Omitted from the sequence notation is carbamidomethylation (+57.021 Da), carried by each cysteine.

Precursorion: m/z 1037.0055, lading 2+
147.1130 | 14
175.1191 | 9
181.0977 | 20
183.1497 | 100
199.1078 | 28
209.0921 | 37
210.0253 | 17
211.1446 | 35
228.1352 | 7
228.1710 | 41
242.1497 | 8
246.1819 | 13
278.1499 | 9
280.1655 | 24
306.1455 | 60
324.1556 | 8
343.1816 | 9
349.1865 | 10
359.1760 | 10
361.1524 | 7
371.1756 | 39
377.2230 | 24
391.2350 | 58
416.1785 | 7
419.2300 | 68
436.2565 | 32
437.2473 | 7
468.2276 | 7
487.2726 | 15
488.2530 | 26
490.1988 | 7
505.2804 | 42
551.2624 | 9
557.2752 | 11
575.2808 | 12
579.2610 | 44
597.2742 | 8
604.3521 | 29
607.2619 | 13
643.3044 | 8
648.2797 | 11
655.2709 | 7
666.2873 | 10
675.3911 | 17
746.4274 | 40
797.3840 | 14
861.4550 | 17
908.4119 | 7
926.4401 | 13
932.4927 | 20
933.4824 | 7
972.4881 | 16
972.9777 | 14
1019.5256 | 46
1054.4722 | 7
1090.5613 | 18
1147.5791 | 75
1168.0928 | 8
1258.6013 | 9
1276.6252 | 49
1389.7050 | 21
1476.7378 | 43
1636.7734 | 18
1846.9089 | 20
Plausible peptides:
1) EPPLCSLEGASADAAVQMVK (prob. 0.99)
Molecular formula: C87H145N23O31S2
Monoisotopic mass: 2071.9918 Da
Precursor mass error: +2.2 ppm
Share of listed intensity explained: 79%
Backbone bonds with an ion: 19 of 19
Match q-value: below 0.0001
Protein match: Putative transmembrane protein (BN1205_067760, B9PMS1)
Precursor neutral mass: 2071.996 Da
Residues the ladder does not order: none
Peak assignments: 183.15 (internal PL-CO), 1147.58 (y12), 419.23 (b4-H2O), 306.15 (b3-H2O), 1276.63 (y13), 1019.53 (y10), 579.26 (b5-H2O), 1476.74 (y15), 505.28 (y4), 228.17 (y2-H2O), 746.43 (y7), 371.18 (internal PLC), 209.09 (b2-H2O), 211.14 (internal PL), 604.35 (y5), 199.11 (a2), 488.25 (y4-NH3), 377.22 (y3), 1389.71 (y14), 932.49 (y9), 1846.91 (y18), 1636.77 (y16), 1090.56 (y11), 861.46 (y8), 675.39 (y6), 972.49 (y19++), 487.27 (y4-H2O), 147.11 (y1), 797.38 (b7), 926.44 (b8), 246.18 (y2), 666.29 (b6-H2O), 359.18 (internal VQM), 1258.60 (y13-H2O), 597.27 (b5), 242.15 (internal AAV), 324.16 (b3), 437.25 (b4), 468.23 (internal PPLC), 908.41 (b8-H2O), 228.14 (internal VQ), 361.15 (internal LCS), 490.20 (internal CSLE)

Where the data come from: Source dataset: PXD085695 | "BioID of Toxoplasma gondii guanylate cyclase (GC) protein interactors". The sample was sourced from Toxoplasma gondii RH. Tachyzoites grown in HFF with 160 µM biotin for 18 h, lysed in RIPA; streptavidin magnetic bead capture, stringent washes, on-bead trypsin digestion; nanoLC-MS/MS on CSH C18 (2 h gradient), Q Exactive HF. Sample details: strain: RH; material: tachyzoites (purified from human foreskin fibroblasts); treatment: biotin 160 µM; time: 18 h; medium: D10 medium on human foreskin fibroblasts; extract: streptavidin pull-down of biotinylated proteins, on-bead trypsin digest. The peptides come from proteins digested with trypsin.